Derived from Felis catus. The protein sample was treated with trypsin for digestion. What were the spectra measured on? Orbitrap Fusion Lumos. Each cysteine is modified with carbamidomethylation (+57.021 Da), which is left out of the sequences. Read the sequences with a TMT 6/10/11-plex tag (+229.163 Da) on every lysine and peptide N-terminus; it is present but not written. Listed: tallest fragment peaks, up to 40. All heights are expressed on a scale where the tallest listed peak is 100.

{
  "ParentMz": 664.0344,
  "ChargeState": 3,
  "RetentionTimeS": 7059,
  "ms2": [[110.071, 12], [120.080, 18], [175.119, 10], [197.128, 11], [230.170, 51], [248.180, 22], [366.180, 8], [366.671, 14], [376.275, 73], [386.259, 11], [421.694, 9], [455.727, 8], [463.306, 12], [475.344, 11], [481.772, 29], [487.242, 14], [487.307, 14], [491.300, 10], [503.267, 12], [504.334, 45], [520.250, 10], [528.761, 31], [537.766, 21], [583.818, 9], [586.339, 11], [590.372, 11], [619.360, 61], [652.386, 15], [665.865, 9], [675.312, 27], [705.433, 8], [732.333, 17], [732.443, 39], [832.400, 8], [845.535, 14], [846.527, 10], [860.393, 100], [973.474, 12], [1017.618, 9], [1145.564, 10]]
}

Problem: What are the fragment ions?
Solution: 376.275 is y(1) +K; 504.334 is y(2) +Q; 619.360 is y(3) +D; 732.443 is y(4) +L; 845.535 is y(5) +I; 1017.618 is y(7) +TA; 503.267 is b(3) +GSE; 675.312 is b(5) +GD; 732.333 is b(6) +G; 860.393 is b(7) +Q; 973.474 is b(8) +I; 1145.564 is b(10) +TA; 487.307 is y(2)-NH3; 832.400 is a(7); 230.170 is intact tag

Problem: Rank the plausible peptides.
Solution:
  GSEGDGQITAILDQK: very high

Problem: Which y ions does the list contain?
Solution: y1, y2, y3, y4, y5 and y7.

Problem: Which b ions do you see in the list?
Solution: b3, b5, b6, b7, b8 and b10.

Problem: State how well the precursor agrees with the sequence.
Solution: The error is +1.5 ppm relative to the theoretical m/z of 664.0334.

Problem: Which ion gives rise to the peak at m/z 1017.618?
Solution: m/z 1017.618: y(7), the last 7 residues (TAILDQK), charge 1+.